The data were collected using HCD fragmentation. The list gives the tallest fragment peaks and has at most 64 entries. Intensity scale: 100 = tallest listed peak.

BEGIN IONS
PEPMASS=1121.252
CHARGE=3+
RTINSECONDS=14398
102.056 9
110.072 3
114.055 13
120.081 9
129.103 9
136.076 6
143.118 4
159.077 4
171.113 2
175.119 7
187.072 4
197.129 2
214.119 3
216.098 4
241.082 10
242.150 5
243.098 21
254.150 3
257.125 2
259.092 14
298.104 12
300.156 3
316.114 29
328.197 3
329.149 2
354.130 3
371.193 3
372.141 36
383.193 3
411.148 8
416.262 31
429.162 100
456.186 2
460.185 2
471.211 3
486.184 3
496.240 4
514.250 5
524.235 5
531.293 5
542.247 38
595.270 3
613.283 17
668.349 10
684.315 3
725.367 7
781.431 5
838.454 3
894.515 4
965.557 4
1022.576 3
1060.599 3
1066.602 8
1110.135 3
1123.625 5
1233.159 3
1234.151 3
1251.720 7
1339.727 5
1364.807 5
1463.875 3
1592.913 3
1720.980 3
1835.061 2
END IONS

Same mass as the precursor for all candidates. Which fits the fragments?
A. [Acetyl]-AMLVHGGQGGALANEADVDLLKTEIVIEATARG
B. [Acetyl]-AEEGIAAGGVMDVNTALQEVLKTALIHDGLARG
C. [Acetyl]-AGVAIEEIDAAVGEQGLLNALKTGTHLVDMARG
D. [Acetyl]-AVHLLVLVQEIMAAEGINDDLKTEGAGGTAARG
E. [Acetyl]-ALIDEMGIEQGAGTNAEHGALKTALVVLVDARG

[Acetyl]-AEEGIAAGGVMDVNTALQEVLKTALIHDGLARG, candidate B. A count of matched b and y ions gives 1 for A, 21 for B, 1 for C, 1 for D and 1 for E.

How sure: 98%
Peak annotations:
102.056	immonium E
110.072	immonium H
114.055	b1
143.118	int. GI-CO
159.077	int. EG-CO
171.113	int. GI
187.072	int. EG
214.119	int. VN
216.098	int. NT
241.082	int. EE-H2O
242.150	int. LQ
243.098	b2
257.125	int. AAGG
259.092	int. EE
298.104	int. EEG-H2O
300.156	int. EGI
316.114	int. EEG
329.149	int. DVN
354.130	b3-H2O
371.193	int. LQE
372.141	b3
411.148	b4-H2O
416.262	y4
429.162	b4
460.185	int. MDVN
514.250	a5
524.235	b5-H2O
542.247	b5
595.270	b6-H2O
613.283	b6
684.315	b7
725.367	y7
838.454	y8
1022.576	y10
1060.599	y20++
1110.135	y21++
1123.625	y11
1233.159	y23++
1251.720	y12
1339.727	y26++
1364.807	y13
1463.875	y14
1592.913	y15
1720.980	y16